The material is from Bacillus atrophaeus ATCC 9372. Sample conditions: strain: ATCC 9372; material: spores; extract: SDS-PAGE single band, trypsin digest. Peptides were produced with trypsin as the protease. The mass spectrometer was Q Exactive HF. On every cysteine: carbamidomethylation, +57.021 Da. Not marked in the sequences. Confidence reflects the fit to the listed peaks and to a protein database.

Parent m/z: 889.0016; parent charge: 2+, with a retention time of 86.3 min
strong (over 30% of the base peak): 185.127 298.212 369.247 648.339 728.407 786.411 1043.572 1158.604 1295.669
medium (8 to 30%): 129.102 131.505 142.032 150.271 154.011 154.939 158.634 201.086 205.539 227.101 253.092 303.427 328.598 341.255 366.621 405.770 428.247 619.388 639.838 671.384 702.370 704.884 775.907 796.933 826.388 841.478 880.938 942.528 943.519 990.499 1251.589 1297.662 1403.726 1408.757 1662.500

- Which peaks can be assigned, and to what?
  185.127,b2
253.092,internal-HD
298.212,b3
341.255,a4
369.247,b4
619.388,b6
639.838,y13-NH3^2
648.339,y13^2
671.384,y7
704.884,y14^2
728.407,y8
796.933,y16^2
841.478,y9
942.528,y10
1043.572,y11
1158.604,y12
1295.669,y13
1408.757,y14

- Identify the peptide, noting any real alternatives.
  {"AIIAIHDTTLGPALGGTR": "99%"}

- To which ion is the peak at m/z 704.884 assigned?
  m/z: 704.884 | Ion: y14^2 | Description: the last 14 residues (IHDTTLGPALGGTR), charge 2+

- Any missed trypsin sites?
  Zero.